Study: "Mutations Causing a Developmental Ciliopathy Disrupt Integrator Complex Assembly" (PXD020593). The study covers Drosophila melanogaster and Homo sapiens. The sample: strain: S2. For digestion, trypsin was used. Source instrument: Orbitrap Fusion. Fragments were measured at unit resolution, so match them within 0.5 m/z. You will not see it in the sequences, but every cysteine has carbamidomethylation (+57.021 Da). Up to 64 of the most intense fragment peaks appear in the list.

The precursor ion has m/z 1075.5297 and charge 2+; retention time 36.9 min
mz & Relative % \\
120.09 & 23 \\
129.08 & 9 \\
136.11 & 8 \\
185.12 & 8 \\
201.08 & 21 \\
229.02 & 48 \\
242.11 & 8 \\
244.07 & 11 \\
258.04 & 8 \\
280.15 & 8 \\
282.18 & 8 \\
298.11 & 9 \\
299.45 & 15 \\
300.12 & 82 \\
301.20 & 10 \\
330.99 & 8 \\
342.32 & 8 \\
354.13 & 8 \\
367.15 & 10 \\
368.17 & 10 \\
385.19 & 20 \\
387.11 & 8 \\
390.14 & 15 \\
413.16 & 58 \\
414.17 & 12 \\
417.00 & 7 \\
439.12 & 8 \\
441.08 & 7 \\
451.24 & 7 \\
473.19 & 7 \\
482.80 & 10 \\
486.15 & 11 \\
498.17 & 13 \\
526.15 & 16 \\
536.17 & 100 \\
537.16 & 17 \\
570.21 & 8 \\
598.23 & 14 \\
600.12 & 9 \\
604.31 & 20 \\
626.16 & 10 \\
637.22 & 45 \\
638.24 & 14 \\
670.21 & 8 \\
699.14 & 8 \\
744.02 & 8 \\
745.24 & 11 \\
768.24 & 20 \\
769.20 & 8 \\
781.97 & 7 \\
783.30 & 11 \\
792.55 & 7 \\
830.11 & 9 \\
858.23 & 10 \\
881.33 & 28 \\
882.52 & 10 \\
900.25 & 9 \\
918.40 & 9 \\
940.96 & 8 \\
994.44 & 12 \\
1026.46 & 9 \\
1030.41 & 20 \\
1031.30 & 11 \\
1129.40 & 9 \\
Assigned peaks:
- 439.12: y3 +YEK
- 536.17: y4 +P
- 637.22: y5 +T
- 768.24: y6 +M
- 994.44: y8 +IL
- 229.02: b2 +DL
- 300.12: b3 +A
- 413.16: b4 +L
- 526.15: b5 +L
- 783.30: b7 +QE
- 129.08: y1-H2O
- 258.04: y2-H2O
- 201.08: a2
- 385.19: a4
- 498.17: a5
- 881.33: y7 or b8-NH3
- 136.11: immonium Y
- 414.17: b4 iso1
- 537.16: y4 iso1
- 638.24: y5 iso1
- 769.20: y6 iso1
Assignment: DLALLQEDEEILMTPYEK
Confidence: 0.99
Lower-ranked matches: none
Modifications: none
Formula: C95H152N20O34S
Error: -2.4 ppm
Share of listed intensity explained: 56%
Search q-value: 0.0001
Taxon: Drosophila melanogaster
Precursor neutral mass: 2149.045 Da
Order not shown by the fragments: D1-L2, Q6-E7, D8-E10, Y16-K18